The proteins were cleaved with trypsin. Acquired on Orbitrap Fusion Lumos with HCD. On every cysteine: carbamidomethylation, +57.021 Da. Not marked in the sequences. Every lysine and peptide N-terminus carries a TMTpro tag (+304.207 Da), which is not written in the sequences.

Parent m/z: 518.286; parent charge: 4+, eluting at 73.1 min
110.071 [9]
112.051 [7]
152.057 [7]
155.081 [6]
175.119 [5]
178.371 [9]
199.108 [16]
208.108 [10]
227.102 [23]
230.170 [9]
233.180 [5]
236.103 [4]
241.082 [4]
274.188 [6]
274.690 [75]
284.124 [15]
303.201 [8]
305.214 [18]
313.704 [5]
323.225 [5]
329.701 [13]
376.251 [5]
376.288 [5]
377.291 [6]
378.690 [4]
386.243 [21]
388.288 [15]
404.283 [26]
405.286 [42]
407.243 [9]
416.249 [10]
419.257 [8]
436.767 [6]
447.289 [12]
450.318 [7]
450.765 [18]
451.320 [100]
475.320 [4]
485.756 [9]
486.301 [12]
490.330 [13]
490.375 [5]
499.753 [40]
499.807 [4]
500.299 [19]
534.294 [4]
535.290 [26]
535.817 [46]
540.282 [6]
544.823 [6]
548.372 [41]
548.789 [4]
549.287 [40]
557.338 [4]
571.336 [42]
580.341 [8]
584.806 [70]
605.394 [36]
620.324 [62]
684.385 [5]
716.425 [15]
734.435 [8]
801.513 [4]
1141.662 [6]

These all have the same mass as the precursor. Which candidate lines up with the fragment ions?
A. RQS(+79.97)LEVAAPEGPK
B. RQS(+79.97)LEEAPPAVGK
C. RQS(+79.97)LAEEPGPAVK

A = RQS(+79.97)LEVAAPEGPK. Matched ions (b and y): 12 for A, 3 for B and 2 for C.

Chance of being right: 99%
Peak assignments: 155.081 (internal GP), 199.108 (internal PE-CO), 227.102 (internal PE), 274.690 (y2++), 284.124 (internal PEG), 303.201 (y3++), 305.214 (tag ion), 329.701 (b3-H3PO4++), 378.690 (b3++), 386.243 (b4-H3PO4++), 407.243 (y5-H2O++), 416.249 (y5++), 450.765 (b5-H3PO4++), 451.320 (y1), 499.753 (b5++), 500.299 (b6-H3PO4++), 535.817 (b7-H3PO4++), 540.282 (b6-H2O++), 548.372 (y2), 549.287 (b6++), 571.336 (b8-H3PO4++), 584.806 (b7++), 605.394 (y3), 620.324 (b8++), 684.385 (b10-H3PO4++), 716.425 (y4-H2O), 734.435 (y4), 1141.662 (b8-H3PO4)